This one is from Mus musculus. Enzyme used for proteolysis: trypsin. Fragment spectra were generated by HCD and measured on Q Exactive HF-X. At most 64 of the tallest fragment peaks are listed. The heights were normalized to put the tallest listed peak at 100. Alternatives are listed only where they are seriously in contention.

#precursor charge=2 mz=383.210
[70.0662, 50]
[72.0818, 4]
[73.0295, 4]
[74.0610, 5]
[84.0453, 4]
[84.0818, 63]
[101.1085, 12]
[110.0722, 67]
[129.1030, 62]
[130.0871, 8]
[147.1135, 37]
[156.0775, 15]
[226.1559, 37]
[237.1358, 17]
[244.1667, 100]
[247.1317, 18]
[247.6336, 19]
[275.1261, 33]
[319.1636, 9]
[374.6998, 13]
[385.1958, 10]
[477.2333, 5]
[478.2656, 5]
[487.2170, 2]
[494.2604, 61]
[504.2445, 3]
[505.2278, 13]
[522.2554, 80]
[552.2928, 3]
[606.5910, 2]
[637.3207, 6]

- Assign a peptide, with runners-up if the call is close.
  {"GRGNHPK": "95%"}

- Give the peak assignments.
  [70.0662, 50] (immonium P)
[72.0818, 4] (none)
[73.0295, 4] (none)
[74.0610, 5] (none)
[84.0453, 4] (none)
[84.0818, 63] (immonium K-NH3)
[101.1085, 12] (immonium K)
[110.0722, 67] (immonium H)
[129.1030, 62] (y1-H2O)
[130.0871, 8] (y1-NH3)
[147.1135, 37] (y1)
[156.0775, 15] (none)
[226.1559, 37] (y2-H2O)
[237.1358, 17] (none)
[244.1667, 100] (y2)
[247.1317, 18] (none)
[247.6336, 19] (none)
[275.1261, 33] (none)
[319.1636, 9] (none)
[374.6998, 13] (precursor-NH3++)
[385.1958, 10] (b4)
[477.2333, 5] (none)
[478.2656, 5] (none)
[487.2170, 2] (none)
[494.2604, 61] (a5)
[504.2445, 3] (b5-H2O)
[505.2278, 13] (b5-NH3)
[522.2554, 80] (b5)
[552.2928, 3] (y5)
[606.5910, 2] (none)
[637.3207, 6] (none)

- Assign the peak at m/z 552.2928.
  m/z 552.2928 is labelled y5, which refers to the last 5 residues (GNHPK), charge 1+.